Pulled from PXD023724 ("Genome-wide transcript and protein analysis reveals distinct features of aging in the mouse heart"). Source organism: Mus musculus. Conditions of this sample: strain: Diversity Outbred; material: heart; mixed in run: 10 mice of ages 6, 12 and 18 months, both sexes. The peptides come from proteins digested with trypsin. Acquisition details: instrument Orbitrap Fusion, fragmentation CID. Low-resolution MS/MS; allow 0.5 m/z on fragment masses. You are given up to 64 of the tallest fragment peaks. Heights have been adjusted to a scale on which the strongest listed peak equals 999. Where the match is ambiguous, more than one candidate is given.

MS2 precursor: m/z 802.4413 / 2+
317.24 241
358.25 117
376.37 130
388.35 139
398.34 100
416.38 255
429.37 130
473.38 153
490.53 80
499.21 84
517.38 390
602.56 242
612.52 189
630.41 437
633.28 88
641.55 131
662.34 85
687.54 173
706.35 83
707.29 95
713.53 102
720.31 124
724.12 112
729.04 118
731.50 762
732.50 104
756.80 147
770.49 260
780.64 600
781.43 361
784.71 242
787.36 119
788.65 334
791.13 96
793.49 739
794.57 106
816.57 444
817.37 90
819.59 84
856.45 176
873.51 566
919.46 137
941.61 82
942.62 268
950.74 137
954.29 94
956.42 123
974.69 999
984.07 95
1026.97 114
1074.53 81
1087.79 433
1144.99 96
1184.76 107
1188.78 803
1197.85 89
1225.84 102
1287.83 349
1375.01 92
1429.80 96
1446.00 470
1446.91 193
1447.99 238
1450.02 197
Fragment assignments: y5 662.34; y7 816.57; y8 873.51; y9 974.69; y10 1087.79; y11 1188.78; y12 1287.83; b1 317.24; b2 416.38; b3 517.38; b4 630.41; b5 731.50; b6 788.65; b8 942.62; b10 1225.84; b12 1429.80; y8-17 856.45; b2-18 398.34; b4-18 612.52; b5-18 713.53; b6-18 770.49; a2 388.35; a4 602.56; prec-18^2 793.49; b5 iso1 732.50; y7 iso1 817.37
Peptide candidates:
  [+229.1629]-SVTLTGPGPWGFR (prob. 0.99)
Mods: a TMT 6/10/11-plex tag on the N-terminus; Formula: C72[13C]4H115N18[15N]O19; Monoisotopic mass: 1602.8721 Da; Intensity explained: 60%; From protein: LIM domain-binding protein 3 (Ldb3, Q9JKS4); Protein's organism: Mus musculus; Measured neutral mass: 1602.868 Da; Residues the ladder does not order: P7-G8, P9-W10, G11-F12